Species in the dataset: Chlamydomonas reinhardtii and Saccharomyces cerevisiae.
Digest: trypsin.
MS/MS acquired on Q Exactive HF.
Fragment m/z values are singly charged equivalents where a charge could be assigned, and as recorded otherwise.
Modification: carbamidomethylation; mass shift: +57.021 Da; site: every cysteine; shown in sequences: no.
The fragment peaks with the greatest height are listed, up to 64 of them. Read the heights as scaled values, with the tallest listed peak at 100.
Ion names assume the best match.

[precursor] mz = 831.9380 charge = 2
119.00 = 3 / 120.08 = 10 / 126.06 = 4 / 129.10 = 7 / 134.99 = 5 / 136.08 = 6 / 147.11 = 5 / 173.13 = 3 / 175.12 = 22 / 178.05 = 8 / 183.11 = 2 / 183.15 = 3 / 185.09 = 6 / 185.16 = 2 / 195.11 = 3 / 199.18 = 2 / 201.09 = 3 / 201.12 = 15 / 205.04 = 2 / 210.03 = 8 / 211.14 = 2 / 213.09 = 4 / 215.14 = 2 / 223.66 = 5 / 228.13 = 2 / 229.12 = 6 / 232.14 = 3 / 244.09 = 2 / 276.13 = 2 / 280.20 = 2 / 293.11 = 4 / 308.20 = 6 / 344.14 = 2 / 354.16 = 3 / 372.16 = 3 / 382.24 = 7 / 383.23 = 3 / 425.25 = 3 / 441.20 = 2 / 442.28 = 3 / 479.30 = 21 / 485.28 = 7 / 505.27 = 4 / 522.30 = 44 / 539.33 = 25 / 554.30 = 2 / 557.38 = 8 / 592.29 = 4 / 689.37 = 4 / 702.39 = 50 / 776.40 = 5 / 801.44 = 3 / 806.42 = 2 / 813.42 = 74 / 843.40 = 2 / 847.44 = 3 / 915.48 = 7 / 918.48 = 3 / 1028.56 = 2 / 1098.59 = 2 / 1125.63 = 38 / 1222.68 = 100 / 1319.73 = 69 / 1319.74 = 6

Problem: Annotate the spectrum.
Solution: 175.12: y1, 557.38: y5, 801.44: y7, 915.48: y8, 1028.56: y9, 1125.63: y10, 1222.68: y11, 1319.73: y12, 229.12: b2, 344.14: b3, 441.20: b4, 201.12: a2, 183.15: internal-PL-CO, 185.09: internal-DP-CO, 195.11: internal-PP, 211.14: internal-PL, 213.09: internal-DP, 228.13: internal-LN, 244.09: internal-NE, 308.20: internal-PPL

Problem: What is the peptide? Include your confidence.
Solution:
#1 DIDPPPLNEDGLIVR (99%)

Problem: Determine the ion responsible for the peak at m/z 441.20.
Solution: That's b4 at m/z 441.20, in other words the first 4 residues (DIDP), charge 1+.

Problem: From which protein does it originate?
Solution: Protein transport protein SEC24 (SEC24, P40482, Saccharomyces cerevisiae), residues 216 to 230.